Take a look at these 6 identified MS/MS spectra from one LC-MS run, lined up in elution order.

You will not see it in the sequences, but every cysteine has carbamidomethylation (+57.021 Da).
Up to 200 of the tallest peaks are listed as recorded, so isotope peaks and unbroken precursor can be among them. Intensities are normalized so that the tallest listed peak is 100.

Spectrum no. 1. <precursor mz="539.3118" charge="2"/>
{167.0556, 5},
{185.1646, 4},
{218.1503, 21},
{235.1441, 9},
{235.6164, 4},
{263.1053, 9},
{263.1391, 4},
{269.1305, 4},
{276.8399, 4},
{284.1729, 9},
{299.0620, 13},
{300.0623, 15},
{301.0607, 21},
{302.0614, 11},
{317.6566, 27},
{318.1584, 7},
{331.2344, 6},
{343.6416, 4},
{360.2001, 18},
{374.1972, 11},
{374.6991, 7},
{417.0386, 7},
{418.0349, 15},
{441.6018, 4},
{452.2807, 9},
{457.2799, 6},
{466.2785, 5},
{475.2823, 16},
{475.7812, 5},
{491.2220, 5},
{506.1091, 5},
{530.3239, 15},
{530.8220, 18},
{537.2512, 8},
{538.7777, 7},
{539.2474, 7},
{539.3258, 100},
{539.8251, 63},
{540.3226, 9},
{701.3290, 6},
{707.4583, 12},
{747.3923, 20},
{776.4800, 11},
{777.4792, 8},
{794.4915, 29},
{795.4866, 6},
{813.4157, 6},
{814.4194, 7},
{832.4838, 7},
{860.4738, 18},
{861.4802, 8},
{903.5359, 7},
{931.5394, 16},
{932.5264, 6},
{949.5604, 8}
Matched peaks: 218.1503: y2; 269.1305: b4++; 317.6566: b5++; 318.1584: b5++ M+1; 331.2344: y3; 374.1972: b6++; 374.6991: b6++ M+1; 537.2512: b4; 747.3923: b6; 832.4838: a7; 860.4738: b7; 861.4802: b7 M+1
Candidate sequences:
- RHENPLIAK (firm, 98%)

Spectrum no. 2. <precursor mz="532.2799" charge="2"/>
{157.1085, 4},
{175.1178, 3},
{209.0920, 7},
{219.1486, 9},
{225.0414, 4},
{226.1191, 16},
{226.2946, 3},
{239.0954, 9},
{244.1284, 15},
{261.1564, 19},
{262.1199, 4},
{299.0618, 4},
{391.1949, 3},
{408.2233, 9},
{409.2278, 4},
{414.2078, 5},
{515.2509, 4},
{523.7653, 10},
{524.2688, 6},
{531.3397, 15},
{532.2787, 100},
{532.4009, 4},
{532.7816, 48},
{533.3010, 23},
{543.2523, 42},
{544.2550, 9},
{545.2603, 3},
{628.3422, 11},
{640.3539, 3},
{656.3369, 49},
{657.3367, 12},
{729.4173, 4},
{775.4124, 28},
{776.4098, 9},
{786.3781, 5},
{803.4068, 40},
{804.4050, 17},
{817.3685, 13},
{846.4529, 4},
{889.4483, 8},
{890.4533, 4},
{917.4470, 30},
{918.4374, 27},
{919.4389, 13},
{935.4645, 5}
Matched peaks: 244.1284: y2-NH3; 261.1564: y2; 262.1199: internal-FN; 391.1949: y3-NH3; 408.2233: y3; 409.2278: y3 M+1; 414.2078: b3; 523.7653: precursor-NH3++; 524.2688: precursor-NH3++ M+1; 532.2787: precursor++; 532.7816: precursor++ M+1; 543.2523: b4; 544.2550: b4 M+1; 545.2603: b4 M+2; 628.3422: a5; 656.3369: b5; 657.3367: b5 M+1; 775.4124: a6; 776.4098: a6 M+1; 786.3781: b6-NH3; 803.4068: b6; 804.4050: b6 M+1; 889.4483: y7-H2O; 890.4533: y7-H2O M+1; 917.4470: b7
Candidate sequences:
- RQEEIFNK (firm, 99%)

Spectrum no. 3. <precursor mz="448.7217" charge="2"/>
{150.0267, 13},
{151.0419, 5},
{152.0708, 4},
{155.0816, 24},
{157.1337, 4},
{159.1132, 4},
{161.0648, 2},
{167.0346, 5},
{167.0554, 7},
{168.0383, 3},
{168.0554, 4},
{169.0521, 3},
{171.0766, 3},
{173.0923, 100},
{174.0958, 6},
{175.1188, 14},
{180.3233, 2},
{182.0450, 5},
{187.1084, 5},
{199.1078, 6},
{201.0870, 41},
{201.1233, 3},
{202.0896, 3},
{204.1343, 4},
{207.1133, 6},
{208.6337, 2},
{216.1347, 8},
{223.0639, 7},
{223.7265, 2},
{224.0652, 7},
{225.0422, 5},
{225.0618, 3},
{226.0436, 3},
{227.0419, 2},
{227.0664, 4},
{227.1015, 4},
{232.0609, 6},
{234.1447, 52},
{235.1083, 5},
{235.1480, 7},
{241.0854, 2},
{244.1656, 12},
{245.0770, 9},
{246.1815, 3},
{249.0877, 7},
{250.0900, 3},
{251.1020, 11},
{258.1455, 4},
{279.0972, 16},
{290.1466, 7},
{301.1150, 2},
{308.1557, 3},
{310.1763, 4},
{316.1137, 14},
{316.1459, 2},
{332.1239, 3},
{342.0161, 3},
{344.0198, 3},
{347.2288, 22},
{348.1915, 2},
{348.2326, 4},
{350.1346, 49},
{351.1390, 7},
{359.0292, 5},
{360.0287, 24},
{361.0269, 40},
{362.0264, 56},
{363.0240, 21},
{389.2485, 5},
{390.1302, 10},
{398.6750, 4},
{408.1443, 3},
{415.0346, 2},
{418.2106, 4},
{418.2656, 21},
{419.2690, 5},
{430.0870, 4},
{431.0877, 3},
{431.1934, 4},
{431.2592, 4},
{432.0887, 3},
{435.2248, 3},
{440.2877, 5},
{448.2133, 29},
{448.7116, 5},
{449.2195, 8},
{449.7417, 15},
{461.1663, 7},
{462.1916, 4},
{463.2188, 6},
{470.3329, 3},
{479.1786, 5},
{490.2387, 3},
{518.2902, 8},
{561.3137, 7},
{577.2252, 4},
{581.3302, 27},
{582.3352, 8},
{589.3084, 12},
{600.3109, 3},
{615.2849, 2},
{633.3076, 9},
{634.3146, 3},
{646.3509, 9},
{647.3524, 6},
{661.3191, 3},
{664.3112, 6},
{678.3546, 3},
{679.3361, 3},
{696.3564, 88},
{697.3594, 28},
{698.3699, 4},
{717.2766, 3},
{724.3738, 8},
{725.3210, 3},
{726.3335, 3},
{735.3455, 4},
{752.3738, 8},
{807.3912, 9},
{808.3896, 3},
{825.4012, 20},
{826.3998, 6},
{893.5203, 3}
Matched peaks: 173.0923: a2; 174.0958: a2 M+1; 201.0870: b2; 201.1233: y4-NH3++; 202.0896: b2 M+1; 207.1133: internal-YA-CO; 216.1347: y2-H2O; 227.0664: internal-ED-H2O; 234.1447: y2; 235.1083: internal-YA; 235.1480: y2 M+1; 245.0770: internal-ED; 251.1020: internal-DY-CO; 279.0972: internal-DY; 316.1137: b3; 347.2288: y3; 348.1915: internal-YAI; 348.2326: y3 M+1; 350.1346: internal-DYA; 351.1390: internal-DYA M+1; 418.2656: y4; 419.2690: y4 M+1; 435.2248: internal-YAIS; 461.1663: b4-H2O; 463.2188: internal-DYAI; 479.1786: b4; 581.3302: y5; 582.3352: y5 M+1; 679.3361: y6-NH3; 696.3564: y6; 697.3594: y6 M+1; 807.3912: y7-H2O; 808.3896: y7-H2O M+1; 825.4012: y7; 826.3998: y7 M+1
Candidate sequences:
- AEDYAISK (firm, 99%)

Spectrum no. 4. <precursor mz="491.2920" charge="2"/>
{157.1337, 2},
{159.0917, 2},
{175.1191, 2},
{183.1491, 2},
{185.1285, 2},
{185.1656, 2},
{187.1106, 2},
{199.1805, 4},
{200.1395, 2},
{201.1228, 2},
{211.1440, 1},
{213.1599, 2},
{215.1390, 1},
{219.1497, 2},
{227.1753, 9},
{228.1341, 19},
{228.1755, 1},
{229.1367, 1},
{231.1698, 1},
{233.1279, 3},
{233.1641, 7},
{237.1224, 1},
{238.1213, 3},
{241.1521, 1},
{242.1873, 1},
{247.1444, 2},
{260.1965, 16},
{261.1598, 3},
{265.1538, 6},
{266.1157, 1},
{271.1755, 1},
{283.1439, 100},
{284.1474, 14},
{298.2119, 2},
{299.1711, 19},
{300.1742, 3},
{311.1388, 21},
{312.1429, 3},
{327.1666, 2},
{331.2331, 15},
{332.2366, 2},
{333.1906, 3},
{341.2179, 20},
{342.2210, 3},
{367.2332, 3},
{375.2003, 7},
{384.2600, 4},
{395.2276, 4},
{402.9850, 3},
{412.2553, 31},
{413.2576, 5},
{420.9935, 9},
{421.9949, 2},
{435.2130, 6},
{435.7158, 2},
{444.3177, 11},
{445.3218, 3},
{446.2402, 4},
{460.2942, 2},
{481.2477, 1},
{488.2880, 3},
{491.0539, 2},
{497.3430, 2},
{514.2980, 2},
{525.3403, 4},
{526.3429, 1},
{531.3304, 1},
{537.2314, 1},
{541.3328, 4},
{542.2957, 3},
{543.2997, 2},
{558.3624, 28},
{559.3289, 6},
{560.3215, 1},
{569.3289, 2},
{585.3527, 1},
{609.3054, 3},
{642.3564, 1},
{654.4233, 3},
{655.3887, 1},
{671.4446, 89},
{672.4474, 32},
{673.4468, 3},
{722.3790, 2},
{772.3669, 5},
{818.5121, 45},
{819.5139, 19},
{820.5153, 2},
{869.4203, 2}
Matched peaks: 157.1337: internal-LA-CO; 185.1285: internal-LA; 200.1395: internal-IN-CO; 228.1341: internal-IN; 229.1367: internal-IN M+1; 233.1641: internal-FI-CO; 242.1873: y2-H2O; 260.1965: y2; 261.1598: internal-FI; 283.1439: a2; 284.1474: a2 M+1; 298.2119: internal-LAI; 299.1711: internal-NLA; 300.1742: internal-NLA M+1; 311.1388: b2; 312.1429: b2 M+1; 331.2331: y3; 332.2366: y3 M+1; 341.2179: internal-INL; 342.2210: internal-INL M+1; 375.2003: internal-FIN; 412.2553: internal-INLA; 413.2576: internal-INLA M+1; 444.3177: y4; 445.3218: y4 M+1; 488.2880: internal-FINL; 541.3328: y5-NH3; 558.3624: y5; 654.4233: y6-NH3; 671.4446: y6; 672.4474: y6 M+1; 673.4468: y6 M+2; 818.5121: y7; 819.5139: y7 M+1; 820.5153: y7 M+2
Candidate sequences:
- YFINLAIK (firm, 99%)

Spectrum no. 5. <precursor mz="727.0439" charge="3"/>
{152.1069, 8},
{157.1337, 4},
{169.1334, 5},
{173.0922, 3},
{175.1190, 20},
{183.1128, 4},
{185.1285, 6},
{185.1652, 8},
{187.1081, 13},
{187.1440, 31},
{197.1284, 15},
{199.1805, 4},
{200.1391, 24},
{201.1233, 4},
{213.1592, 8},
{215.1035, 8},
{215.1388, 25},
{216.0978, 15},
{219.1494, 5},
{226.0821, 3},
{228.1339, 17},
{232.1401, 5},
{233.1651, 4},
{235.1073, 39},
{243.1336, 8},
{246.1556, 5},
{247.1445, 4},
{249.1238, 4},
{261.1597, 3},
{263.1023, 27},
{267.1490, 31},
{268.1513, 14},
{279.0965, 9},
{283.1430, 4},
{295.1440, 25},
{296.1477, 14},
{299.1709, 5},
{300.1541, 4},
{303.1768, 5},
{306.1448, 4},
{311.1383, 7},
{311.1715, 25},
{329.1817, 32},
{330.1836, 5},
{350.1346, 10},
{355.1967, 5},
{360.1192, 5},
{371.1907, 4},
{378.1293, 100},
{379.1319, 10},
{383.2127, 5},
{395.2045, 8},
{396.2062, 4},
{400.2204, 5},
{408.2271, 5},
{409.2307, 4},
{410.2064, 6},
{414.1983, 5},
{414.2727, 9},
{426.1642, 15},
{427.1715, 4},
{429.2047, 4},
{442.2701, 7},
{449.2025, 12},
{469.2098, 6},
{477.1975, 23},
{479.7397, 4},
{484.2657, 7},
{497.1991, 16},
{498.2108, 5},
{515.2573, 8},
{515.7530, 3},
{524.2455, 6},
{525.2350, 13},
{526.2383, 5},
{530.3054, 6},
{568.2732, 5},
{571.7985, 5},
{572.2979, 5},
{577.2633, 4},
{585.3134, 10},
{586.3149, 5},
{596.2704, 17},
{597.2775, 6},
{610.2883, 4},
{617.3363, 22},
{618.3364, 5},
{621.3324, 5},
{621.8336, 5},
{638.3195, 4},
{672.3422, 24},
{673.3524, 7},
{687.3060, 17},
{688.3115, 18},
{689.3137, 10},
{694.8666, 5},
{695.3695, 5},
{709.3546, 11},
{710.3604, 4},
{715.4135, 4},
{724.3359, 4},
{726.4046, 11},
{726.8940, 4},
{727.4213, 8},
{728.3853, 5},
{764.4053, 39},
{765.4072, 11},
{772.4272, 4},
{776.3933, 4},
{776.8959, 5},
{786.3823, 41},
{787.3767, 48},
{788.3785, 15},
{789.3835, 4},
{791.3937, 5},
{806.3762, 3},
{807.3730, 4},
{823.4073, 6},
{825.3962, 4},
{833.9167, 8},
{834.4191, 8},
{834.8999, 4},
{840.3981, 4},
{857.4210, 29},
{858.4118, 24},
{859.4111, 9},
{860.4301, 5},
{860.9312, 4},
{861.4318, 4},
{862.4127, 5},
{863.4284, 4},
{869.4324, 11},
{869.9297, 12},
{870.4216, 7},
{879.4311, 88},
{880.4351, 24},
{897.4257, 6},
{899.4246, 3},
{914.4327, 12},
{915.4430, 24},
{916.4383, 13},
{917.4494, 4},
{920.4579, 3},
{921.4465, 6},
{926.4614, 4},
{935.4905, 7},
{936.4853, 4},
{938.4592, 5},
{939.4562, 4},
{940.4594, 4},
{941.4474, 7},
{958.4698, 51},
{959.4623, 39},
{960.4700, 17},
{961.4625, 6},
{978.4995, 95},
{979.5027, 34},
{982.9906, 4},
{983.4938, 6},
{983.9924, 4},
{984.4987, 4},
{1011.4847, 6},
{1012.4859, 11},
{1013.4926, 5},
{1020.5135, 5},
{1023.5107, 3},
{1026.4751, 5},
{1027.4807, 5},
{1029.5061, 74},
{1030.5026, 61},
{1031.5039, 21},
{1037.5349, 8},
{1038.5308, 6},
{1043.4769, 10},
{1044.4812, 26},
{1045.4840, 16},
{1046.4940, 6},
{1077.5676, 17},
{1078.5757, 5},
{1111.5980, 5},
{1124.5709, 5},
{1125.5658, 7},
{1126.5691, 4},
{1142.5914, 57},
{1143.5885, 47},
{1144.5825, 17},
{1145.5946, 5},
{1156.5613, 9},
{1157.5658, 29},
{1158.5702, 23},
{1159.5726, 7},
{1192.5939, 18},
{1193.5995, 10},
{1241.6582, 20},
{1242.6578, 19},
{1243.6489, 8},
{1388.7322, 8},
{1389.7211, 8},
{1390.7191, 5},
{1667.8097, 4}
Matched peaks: 175.1190: y1; 187.1440: a2; 197.1284: b2-H2O; 215.1388: b2; 246.1556: y2; 299.1709: internal-NLA; 300.1541: internal-LAD; 311.1715: b3-H2O; 329.1817: b3; 330.1836: b3 M+1; 350.1346: internal-ADY; 383.2127: y3; 400.2204: internal-TNLA; 410.2064: internal-YFV; 414.1983: internal-NLAD; 414.2727: a4; 426.1642: internal-DYF; 427.1715: internal-DYF M+1; 442.2701: b4; 479.7397: y9++; 484.2657: y4; 497.1991: internal-ADYF; 515.2573: y10++; 525.2350: internal-DYFV; 526.2383: internal-DYFV M+1; 571.7985: y11++; 572.2979: y11++ M+1; 585.3134: y5; 586.3149: y5 M+1; 621.3324: y12++; 621.8336: y12++ M+1; 672.3422: y6; 694.8666: y13++; 695.3695: y13++ M+1; 776.3933: y14++; 776.8959: y14++ M+1; 786.3823: y7; 791.3937: b7; 825.3962: y15-NH3++; 833.9167: y15++; 834.4191: y15++ M+1; 840.3981: y8-NH3; 857.4210: y8; 860.4301: y16-H2O++; 860.9312: y16-H2O++ M+1; 861.4318: y16-H2O++ M+2; 869.4324: y16++; 869.9297: y16++ M+1; 920.4579: b8-H2O; 938.4592: b8; 939.4562: b8 M+1; 940.4594: b8 M+2; 941.4474: y9-NH3; 958.4698: y9; 982.9906: y18++; 983.4938: y18++ M+1; 983.9924: y18++ M+2; 984.4987: y18++ M+3; 1012.4859: y10-NH3; 1013.4926: y10-NH3 M+1; 1029.5061: y10; 1030.5026: y10 M+1; 1031.5039: y10 M+2; 1037.5349: b9; 1038.5308: b9 M+1; 1124.5709: y11-H2O; 1125.5658: y11-NH3; 1126.5691: y11-NH3 M+1; 1142.5914: y11; 1143.5885: y11 M+1; 1144.5825: y11 M+2; 1145.5946: y11 M+3; 1241.6582: y12; 1242.6578: y12 M+1; 1388.7322: y13
Candidate sequences:
- LTNLADYFVIATANSTTHAR (firm, 99%)
Probably co-isolated: FFLEQVYEYGR (2+), giving 232.1401: y2; 295.1440: b2; 395.2045: y3; 408.2271: b3; 524.2455: y4; 687.3060: y5; 914.4327: y7; 1043.4769: y8; 1156.5613: y9

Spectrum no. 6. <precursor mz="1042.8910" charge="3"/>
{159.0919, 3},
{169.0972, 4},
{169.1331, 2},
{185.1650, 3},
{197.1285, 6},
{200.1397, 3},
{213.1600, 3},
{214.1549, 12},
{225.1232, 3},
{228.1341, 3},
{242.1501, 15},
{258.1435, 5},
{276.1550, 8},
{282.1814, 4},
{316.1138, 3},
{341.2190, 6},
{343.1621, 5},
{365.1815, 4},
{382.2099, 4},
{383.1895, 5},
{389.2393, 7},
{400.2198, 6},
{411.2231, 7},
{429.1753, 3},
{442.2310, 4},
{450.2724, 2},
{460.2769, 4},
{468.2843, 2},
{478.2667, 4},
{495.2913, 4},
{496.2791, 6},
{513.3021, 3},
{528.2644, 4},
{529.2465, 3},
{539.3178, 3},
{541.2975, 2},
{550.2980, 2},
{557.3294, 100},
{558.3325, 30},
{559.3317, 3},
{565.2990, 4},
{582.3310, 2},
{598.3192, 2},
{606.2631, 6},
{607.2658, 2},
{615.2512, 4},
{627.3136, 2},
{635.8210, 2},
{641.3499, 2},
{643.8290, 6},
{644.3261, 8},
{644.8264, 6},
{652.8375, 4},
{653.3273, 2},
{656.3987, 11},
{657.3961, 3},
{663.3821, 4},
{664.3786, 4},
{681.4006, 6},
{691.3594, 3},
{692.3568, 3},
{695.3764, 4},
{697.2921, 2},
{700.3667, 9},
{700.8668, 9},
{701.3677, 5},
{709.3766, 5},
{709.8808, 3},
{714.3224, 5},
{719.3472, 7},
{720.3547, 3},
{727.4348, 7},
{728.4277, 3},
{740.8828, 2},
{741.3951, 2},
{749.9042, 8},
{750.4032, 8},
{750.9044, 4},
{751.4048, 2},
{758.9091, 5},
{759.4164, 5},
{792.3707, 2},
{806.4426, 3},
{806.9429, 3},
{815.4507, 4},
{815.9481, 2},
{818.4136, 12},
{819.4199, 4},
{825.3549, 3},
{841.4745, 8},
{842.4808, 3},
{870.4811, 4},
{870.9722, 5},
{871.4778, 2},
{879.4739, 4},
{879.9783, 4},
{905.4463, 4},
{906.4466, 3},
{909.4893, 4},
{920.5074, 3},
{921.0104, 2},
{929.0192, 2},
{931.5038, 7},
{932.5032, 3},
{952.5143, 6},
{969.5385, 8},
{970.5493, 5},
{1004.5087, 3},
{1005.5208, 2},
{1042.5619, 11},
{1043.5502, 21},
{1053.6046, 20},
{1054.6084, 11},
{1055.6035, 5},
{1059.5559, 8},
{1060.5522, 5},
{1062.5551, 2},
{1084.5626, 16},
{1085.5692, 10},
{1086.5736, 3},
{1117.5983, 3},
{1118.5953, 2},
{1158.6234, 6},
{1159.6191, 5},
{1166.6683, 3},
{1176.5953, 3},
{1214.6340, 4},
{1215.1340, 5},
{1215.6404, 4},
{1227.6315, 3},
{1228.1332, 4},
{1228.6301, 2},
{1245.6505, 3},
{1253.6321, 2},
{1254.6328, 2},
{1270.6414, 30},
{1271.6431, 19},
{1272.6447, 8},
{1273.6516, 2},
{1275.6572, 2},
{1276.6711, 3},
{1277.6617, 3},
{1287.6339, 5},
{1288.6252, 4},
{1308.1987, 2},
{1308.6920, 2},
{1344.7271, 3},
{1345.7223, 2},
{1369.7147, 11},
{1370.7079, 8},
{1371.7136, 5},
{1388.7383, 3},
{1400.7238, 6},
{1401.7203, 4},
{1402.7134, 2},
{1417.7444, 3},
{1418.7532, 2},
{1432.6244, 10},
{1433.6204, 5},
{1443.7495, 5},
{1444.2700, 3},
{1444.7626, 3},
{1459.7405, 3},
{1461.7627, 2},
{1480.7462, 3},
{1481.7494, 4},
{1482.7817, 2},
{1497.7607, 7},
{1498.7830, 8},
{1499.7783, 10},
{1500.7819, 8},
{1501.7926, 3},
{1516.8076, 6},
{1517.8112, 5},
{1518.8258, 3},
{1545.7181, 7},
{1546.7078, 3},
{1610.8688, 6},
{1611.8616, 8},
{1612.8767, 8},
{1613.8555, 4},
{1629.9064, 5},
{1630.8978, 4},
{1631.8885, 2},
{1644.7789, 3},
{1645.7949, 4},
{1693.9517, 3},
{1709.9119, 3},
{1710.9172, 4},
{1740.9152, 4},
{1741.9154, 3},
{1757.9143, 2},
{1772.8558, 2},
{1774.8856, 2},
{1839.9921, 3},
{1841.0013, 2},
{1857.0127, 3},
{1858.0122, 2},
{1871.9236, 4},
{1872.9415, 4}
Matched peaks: 159.0919: imm W; 169.0972: internal-PA; 169.1331: internal-VP-CO; 185.1650: internal-IV-CO; 197.1285: internal-VP; 200.1397: internal-QV-CO; 213.1600: internal-IV; 214.1549: a2; 225.1232: b2-NH3; 228.1341: internal-QV; 242.1501: b2; 258.1435: y2-H2O; 276.1550: y2; 282.1814: internal-PAI; 341.2190: internal-QIV; 382.2099: b4-H2O; 383.1895: b4-NH3; 389.2393: y3; 400.2198: b4; 411.2231: internal-PAIE; 429.1753: internal-DQNA; 460.2769: y4; 495.2913: b5-H2O; 496.2791: b5-NH3; 513.3021: b5; 539.3178: y5-H2O; 557.3294: y5; 558.3325: y5 M+1; 559.3317: y5 M+2; 582.3310: b6-H2O; 606.2631: internal-PEHNQ; 607.2658: internal-PEHNQ M+1; 627.3136: y11-NH3++; 635.8210: y11++; 643.8290: b12-H2O++; 644.3261: b12-NH3++; 644.8264: b12-NH3++ M+1; 652.8375: b12++; 656.3987: y6; 657.3961: y6 M+1; 681.4006: b7-H2O; 700.3667: b13-H2O++; 700.8668: b13-NH3++; 701.3677: b13-NH3++ M+1; 709.3766: b13++; 709.8808: b13++ M+1; 719.3472: internal-PEHNQI; 720.3547: internal-PEHNQI M+1; 727.4348: y7; 740.8828: y13-NH3++; 749.9042: b14-H2O++; 750.4032: b14-NH3++; 750.9044: b14-NH3++ M+1; 751.4048: b14-NH3++ M+2; 758.9091: b14++; 759.4164: b14++ M+1; 806.4426: b15-H2O++; 806.9429: b15-NH3++; 815.4507: b15++; 815.9481: b15++ M+1; 841.4745: y8; 842.4808: y8 M+1; 870.4811: b16-H2O++; 870.9722: b16-NH3++; 871.4778: b16-NH3++ M+1; 879.4739: b16++; 879.9783: b16++ M+1; 920.5074: b17-NH3++; 921.0104: b17-NH3++ M+1; 929.0192: b17++; 952.5143: y9-NH3; 969.5385: y9; 970.5493: y9 M+1; 1062.5551: b10; 1084.5626: y10; 1085.5692: y10 M+1; 1086.5736: y10 M+2; 1176.5953: b11; 1214.6340: y21++; 1215.1340: y21++ M+1; 1215.6404: y21++ M+2; 1227.6315: b22-NH3++; 1228.1332: b22-NH3++ M+1; 1228.6301: b22-NH3++ M+2; 1253.6321: y11-NH3; 1254.6328: y11-NH3 M+1; 1270.6414: y11; 1271.6431: y11 M+1; 1272.6447: y11 M+2; 1273.6516: y11 M+3; 1276.6711: b23-H2O++; 1287.6339: b12-NH3; 1369.7147: y12; 1370.7079: y12 M+1; 1371.7136: y12 M+2; 1400.7238: b13-NH3; 1401.7203: b13-NH3 M+1; 1402.7134: b13-NH3 M+2; 1417.7444: b13; 1418.7532: b13 M+1; 1480.7462: y13-NH3; 1481.7494: y13-NH3 M+1; 1497.7607: y13; 1498.7830: b14-H2O; 1499.7783: b14-H2O M+1; 1500.7819: b14-H2O M+2; 1501.7926: b14-H2O M+3; 1516.8076: b14; 1517.8112: b14 M+1; 1518.8258: b14 M+2; 1610.8688: y14; 1611.8616: b15-H2O; 1612.8767: b15-H2O M+1; 1629.9064: b15; 1630.8978: b15 M+1; 1631.8885: b15 M+2; 1709.9119: y15; 1710.9172: y15 M+1; 1740.9152: b16-NH3; 1741.9154: b16-NH3 M+1; 1839.9921: b17-NH3; 1841.0013: b17-NH3 M+1; 1857.0127: b17; 1858.0122: b17 M+1
Candidate sequences:
- QLGTISVPEHNQIVIQVWDQNAVPAIEK (firm, 99%)

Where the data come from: The sample under study is from Aquifex aeolicus. The sample: strain: VF5; material: cells; medium: SME mineral medium with thiosulfate under H2/CO2; time: late exponential phase; extract: total protein extract (5% SDS), S-Trap digestion. The protein sample was treated with trypsin for digestion. Mass spectrometer Q Exactive, fragmentation HCD.